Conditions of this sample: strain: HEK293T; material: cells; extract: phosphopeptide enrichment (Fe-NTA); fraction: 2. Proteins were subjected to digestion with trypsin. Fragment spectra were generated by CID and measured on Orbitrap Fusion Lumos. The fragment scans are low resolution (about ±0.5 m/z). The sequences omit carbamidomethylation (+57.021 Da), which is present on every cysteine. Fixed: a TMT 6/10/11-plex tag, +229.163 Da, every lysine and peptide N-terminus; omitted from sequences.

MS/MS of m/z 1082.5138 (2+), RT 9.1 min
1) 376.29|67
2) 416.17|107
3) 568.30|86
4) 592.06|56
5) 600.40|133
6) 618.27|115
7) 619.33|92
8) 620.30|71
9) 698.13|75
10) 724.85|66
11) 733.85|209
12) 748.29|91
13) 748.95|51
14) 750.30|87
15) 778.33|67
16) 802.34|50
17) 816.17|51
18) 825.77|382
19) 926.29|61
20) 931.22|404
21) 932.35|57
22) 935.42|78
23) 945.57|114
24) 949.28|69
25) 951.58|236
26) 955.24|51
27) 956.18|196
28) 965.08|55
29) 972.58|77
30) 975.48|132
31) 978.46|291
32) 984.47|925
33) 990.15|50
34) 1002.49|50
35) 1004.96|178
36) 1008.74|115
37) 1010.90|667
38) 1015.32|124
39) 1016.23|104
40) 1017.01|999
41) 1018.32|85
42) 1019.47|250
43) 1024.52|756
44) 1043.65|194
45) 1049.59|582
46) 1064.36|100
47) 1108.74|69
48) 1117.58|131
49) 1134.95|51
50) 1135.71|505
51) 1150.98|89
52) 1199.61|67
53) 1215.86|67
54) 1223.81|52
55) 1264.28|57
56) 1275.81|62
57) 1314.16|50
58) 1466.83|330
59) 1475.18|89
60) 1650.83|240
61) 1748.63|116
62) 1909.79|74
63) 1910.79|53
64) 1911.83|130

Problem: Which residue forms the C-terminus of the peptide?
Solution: Lysine, symbol K.

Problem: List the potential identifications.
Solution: ADS[+79.9663]DSEDKGEESK
How sure: probable
Competing matches: -

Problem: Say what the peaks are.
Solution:
y6+	1135.71
b7-H3PO4+	931.22
y11-H3PO4++	825.77
y9+	1466.83
y11-H3PO4+	1650.83
y9++	733.85
b4-H3PO4+	600.40
y6-H2O+	1117.58
y11+	1748.63
b2+	416.17
y6++	568.30
b4+	698.13
y1+	376.29
y5+	778.33
b7-H3PO4+ isotope	932.35
b6-H3PO4+	816.17
b11-H3PO4++	802.34

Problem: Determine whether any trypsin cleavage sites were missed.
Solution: Yes: after K8 (1 in all).

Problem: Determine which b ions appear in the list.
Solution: b2 and b4.

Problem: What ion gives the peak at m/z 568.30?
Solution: That's y6++ at m/z 568.30, in other words the last 6 residues (KGEESK), charge 2+.

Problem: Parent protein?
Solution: Chromobox protein homolog 1 (CBX1, P83916), residues 87 to 99.